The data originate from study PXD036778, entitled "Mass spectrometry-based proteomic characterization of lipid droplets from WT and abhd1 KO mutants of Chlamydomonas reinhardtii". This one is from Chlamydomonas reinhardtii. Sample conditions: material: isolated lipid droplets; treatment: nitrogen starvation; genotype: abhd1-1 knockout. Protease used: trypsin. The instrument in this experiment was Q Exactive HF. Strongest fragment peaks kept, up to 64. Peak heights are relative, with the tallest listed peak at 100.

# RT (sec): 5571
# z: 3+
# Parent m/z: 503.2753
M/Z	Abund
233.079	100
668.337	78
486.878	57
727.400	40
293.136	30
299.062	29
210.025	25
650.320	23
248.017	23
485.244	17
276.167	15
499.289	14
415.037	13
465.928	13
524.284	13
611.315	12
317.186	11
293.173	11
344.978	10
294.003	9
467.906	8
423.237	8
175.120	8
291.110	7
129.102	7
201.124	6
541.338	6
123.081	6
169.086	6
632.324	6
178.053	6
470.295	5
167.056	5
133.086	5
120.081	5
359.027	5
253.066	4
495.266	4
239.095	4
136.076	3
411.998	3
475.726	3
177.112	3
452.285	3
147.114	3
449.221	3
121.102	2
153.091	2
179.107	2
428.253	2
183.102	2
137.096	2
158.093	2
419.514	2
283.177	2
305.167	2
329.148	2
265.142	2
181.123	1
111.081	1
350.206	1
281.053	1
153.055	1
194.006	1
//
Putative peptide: DIKLAADIGSTTFR 99%
Modifications: none; Precursor error: -0.1 ppm; Bond coverage: 9 of 13; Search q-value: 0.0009; Species: Chlamydomonas reinhardtii; Neutral mass: 1506.804 Da; Residues the ladder does not order: D1-K3, A6-D7, T12-F13
Peak identities:
- 175.120: y1
- 423.237: y3
- 524.284: y4
- 611.315: y5
- 668.337: y6
- 179.107: b3^2
- 470.295: b4
- 541.338: b5
- 727.400: b7
- 158.093: y1-NH3
- 650.320: y6-H2O
- 475.726: y9-NH3^2
- 452.285: b4-H2O
- 201.124: a2
- 120.081: imm(F)